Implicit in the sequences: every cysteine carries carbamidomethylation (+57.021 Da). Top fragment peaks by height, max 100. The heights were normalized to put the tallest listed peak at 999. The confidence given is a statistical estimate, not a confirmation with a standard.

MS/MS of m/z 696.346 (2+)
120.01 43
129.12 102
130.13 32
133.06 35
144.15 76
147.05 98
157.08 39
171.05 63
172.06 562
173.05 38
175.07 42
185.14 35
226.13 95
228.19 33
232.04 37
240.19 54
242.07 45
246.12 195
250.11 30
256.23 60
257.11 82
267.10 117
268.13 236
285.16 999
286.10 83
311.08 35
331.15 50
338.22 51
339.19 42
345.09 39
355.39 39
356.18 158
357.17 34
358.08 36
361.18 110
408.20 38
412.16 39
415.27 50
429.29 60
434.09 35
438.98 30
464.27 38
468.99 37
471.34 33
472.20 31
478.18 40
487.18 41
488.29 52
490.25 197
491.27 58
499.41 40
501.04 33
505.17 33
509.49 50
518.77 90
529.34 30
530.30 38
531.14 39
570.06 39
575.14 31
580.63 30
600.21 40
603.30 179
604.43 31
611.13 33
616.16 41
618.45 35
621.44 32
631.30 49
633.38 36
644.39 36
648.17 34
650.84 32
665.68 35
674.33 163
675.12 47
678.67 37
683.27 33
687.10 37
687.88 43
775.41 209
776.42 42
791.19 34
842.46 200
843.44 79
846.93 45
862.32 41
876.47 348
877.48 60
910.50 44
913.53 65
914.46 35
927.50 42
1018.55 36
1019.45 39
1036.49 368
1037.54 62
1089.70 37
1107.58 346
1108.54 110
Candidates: {"NGLACTTAIEDVK": "confident"}
Molecular formula: C57H98N16O22S
Theoretical neutral mass: 1390.6762 Da
Backbone bonds with an ion: 11 of 12
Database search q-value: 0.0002
Observed mass: 1390.677 Da
Order not fixed by the main ion series: N1-G2
Annotation: y1 147.05, y2 246.12, y3 361.18, y4 490.25, y5 603.30, y6 674.33, y7 775.41, y8 876.47, y9 1036.49, y9++ 518.77, y10 1107.58, b2 172.06, b3 285.16, b4 356.18, y1-H2O 129.12, y2-H2O 228.19, y9-H2O 1018.55, y9-NH3 1019.45, b3-H2O 267.10, b3-NH3 268.13, b4-H2O 338.22, b6-NH3 600.21, a2 144.15, a3 257.11, a5 488.29, b4 isotope 357.17, y4 isotope 491.27, y5 isotope 604.43, y7 isotope 776.42, y8 isotope 877.48, y9 isotope 1037.54, y10 isotope 1108.54

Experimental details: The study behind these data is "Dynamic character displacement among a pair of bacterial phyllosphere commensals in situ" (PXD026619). The study's record names Rhizobium sp. Leaf68 and Sphingomonas sp. Leaf257. Protein digestion was performed with trypsin. How were the spectra acquired? On Orbitrap Fusion, using HCD. The fragment scans are low resolution (about ±0.5 m/z).